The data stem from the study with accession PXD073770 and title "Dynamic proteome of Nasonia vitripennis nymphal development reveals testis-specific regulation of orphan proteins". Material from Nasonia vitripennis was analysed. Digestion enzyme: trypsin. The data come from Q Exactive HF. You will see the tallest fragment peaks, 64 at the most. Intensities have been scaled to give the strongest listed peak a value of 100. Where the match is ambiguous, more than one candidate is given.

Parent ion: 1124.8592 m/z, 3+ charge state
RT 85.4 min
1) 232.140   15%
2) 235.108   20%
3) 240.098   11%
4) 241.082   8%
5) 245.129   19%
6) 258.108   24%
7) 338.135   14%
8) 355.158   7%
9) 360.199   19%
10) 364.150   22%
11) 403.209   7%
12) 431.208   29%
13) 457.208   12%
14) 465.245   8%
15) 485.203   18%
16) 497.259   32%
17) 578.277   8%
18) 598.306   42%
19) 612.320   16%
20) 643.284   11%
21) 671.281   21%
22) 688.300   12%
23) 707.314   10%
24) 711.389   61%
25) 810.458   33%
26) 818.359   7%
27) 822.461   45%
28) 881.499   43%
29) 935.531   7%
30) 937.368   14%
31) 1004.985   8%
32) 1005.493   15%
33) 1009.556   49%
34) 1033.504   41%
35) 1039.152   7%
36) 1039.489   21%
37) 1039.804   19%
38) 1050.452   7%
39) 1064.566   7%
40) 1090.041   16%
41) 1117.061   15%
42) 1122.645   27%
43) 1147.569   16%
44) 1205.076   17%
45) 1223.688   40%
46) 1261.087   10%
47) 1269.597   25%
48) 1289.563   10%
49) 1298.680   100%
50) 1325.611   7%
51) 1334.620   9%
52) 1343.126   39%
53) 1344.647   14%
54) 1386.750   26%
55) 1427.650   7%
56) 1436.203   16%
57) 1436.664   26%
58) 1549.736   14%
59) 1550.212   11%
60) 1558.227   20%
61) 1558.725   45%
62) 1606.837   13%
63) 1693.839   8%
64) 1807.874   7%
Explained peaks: y2+ 232.140, b2-H2O+ 240.098, b2-NH3+ 241.082, internal PF 245.129, b2+ 258.108, b3-NH3+ 338.135, b3+ 355.158, y3+ 360.199, internal PFW 431.208, b4-NH3+ 485.203, y4+ 497.259, internal PFWF 578.277, y5+ 598.306, b5-NH3+ 671.281, b5+ 688.300, internal PFWFE 707.314, y6+ 711.389, y7+ 810.458, b6-NH3+ 818.359, y8+ 881.499, y18++ 1004.985, y18++ isotope 1005.493, y9+ 1009.556, y19++ 1033.504, y27+++ 1039.152, y27+++ isotope 1039.489, y20++ 1090.041, y10+ 1122.645, y21++ 1147.569, y22++ 1205.076, y11+ 1223.688, y23-NH3++ 1261.087, y23++ 1269.597, b10-H2O+ 1289.563, y24-NH3++ 1334.620, y24++ 1343.126, y12+ 1386.750, y25-NH3++ 1427.650, y27-NH3++ 1549.736, y27++ 1558.227, y27++ isotope 1558.725, y14+ 1606.837, y15+ 1693.839
Proposed sequence: QEPFWFEDDLGSNNSGYYTLQAVLTHQGR
Confidence: near certain
Modified residues: none | Formula: C151H214N40O49 | Calculated mass: 3371.5483 Da | Bonds covered: 22 of 28 | Order not shown by the fragments: Q1-E2, F4-W5, S12-N14, G16-Y17, G28-R29